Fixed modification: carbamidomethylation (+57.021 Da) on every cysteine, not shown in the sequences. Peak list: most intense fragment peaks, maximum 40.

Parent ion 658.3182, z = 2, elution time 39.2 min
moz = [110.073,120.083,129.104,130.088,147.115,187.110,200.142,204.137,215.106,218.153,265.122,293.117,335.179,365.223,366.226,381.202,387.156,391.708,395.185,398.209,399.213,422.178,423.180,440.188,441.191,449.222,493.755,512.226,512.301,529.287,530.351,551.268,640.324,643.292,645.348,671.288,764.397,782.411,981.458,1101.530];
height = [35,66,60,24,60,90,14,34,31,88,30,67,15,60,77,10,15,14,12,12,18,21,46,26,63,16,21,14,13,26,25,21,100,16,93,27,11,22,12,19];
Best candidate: DVDGFHPVNMGK [99%]
Elemental formula: C57H86N16O18S
Calculated mass: 1314.6027 Da
Error: +14.6 ppm
Neutral mass: 1314.622 Da
Fragment annotation: 110.073 H immonium; 120.083 F immonium; 129.104 y1-H2O; 130.088 y1-NH3; 147.115 y1; 187.110 a2; 204.137 y2; 215.106 b2; 335.179 y3; 387.156 b4; 391.708 y7(2+); 449.222 y4; 493.755 y9(2+); 551.268 y10(2+); 643.292 a6; 645.348 y6; 671.288 b6; 782.411 y7; 981.458 b9; 1101.530 y10

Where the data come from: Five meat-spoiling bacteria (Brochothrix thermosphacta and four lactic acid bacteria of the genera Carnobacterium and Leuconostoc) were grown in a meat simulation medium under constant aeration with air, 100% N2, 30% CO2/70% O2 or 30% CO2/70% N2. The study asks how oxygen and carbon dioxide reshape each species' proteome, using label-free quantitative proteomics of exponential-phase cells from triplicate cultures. Sample conditions: material: bacterial cells; medium: meat simulation medium; time: exponential growth phase. Proteins were digested with trypsin. Tandem mass spectra were obtained on Q Exactive HF-X by means of HCD fragmentation.